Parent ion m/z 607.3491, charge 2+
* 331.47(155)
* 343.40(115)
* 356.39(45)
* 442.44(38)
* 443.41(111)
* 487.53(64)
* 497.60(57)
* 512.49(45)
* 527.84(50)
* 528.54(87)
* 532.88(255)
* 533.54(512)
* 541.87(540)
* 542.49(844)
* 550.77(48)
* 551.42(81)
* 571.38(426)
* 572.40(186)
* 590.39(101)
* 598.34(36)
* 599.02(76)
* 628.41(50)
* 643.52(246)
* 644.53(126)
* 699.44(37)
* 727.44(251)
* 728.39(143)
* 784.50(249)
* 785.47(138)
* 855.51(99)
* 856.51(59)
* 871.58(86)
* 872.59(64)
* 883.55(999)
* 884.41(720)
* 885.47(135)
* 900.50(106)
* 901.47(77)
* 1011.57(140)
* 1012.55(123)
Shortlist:
1. RADLDGVGVKAL - secure
Elemental formula: C52H92N16O17
Calculated mass: 1212.6826 Da
Precursor mass error: +0.8 ppm
Explained intensity: 63%
Bonds covered: 8 of 11
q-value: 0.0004
From protein: Pro-epidermal growth factor (EGF, P01133)
Position in protein: 184-195
Species: Homo sapiens
Order taken from the database: R1-D3, L4-D5
Fragment assignments: y(3) = 331.47, b(3) = 343.40, b(9)(2+) = 442.44, y(5) = 487.53, b(11)(2+) = 541.87, b(5) = 571.38, b(5) M+1 = 572.40, parent-H2O(2+) = 598.34, b(6) = 628.41, y(7) = 643.52, y(7) M+1 = 644.53, a(7) = 699.44, b(7) = 727.44, b(7) M+1 = 728.39, b(8) = 784.50, b(8) M+1 = 785.47, a(9) = 855.51, y(9) = 871.58, b(9) = 883.55, b(9) M+1 = 884.41, b(10) = 1011.57

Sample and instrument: Sample species: Homo sapiens. Sample conditions: method: Orbitrap Fusion Lumos, chymotrypsin digest, CID. The proteins were cleaved with chymotrypsin. Which fragmentation method? CID. MS2 resolution: low (0.5 m/z tolerance).